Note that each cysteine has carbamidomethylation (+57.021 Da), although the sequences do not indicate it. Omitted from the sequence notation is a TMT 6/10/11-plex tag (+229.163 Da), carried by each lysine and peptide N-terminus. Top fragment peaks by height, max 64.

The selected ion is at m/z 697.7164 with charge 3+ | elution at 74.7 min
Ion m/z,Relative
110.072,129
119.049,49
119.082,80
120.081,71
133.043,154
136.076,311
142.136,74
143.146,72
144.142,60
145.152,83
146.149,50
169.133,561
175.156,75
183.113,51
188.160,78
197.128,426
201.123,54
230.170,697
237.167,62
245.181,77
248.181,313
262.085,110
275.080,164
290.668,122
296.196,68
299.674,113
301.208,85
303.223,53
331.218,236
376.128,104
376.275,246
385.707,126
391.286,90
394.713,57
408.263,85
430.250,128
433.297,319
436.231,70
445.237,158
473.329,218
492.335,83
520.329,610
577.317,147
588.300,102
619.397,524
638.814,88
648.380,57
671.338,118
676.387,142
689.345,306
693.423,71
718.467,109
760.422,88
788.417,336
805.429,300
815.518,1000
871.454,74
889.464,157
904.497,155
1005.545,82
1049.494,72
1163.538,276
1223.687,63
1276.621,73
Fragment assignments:
m/z 133.043: imm. C(cam)
m/z 169.133: internal-PV-CO
m/z 183.113: internal-TV-H2O
m/z 197.128: internal-PV
m/z 201.123: internal-TV
m/z 230.170: cleaved tag
m/z 262.085: internal-CT
m/z 275.080: internal-CN
m/z 296.196: internal-PVV
m/z 303.223: a1
m/z 331.218: b1
m/z 376.128: internal-TCN
m/z 376.275: y1
m/z 408.263: y6++
m/z 433.297: y2
m/z 520.329: y3
m/z 588.300: b3
m/z 619.397: y4
m/z 671.338: b4-H2O
m/z 689.345: b4
m/z 718.467: y5
m/z 760.422: a5
m/z 788.417: b5
m/z 815.518: y6
m/z 871.454: b6-H2O
m/z 889.464: b6
m/z 1049.494: b7
m/z 1163.538: b8
m/z 1276.621: b9
Rank 1: TPCTVTCNIPVVSGK, 99%
PTMs: only the fixed ones
Molecular formula: C84[13C]8H157N21[15N]2O27S2
Calculated mass: 2090.1270 Da
Precursor mass error: +0.2 ppm
Matched intensity: 65%
Backbone bonds with an ion: 13 of 14
Protein's organism: Bos taurus
Precursor neutral mass: 2090.127 Da
Order taken from the database: P2-C3

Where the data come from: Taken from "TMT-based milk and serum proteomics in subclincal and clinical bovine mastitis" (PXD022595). Sampled organism(s): Bos taurus. Recorded for this sample: material: serum. Peptides were produced with trypsin as the protease. The experiment used Q Exactive as its mass spectrometer.